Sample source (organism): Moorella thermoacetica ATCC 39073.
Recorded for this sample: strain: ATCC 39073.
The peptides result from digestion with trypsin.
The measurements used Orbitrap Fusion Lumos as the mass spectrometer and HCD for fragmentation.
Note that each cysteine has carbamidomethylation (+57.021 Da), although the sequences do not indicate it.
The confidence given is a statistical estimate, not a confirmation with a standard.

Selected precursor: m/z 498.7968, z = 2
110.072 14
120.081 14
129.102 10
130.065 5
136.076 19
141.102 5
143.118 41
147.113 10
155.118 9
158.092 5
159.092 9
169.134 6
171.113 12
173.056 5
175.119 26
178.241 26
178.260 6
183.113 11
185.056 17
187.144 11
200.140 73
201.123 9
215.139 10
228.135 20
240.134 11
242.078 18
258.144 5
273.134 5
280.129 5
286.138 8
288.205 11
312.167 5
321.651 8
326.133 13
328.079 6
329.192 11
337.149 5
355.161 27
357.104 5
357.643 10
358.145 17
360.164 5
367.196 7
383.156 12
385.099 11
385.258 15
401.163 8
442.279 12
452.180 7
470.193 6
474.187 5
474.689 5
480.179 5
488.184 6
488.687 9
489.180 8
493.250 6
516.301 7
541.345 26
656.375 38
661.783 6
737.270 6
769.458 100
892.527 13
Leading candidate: NILDVLGPR (high)
Modified residues: none
Chemical formula: C44H77N13O13
Cleavages seen: 6 of 8
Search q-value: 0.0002
Precursor neutral mass: 995.579 Da
Residues the ladder does not order: N1-I2, G7-P8
Assigned peaks: 158.092 y1-NH3, 175.119 y1, 200.140 a2, 228.135 b2, 312.167 y3-NH3, 329.192 y3, 442.279 y4, 541.345 y5, 656.375 y6, 769.458 y7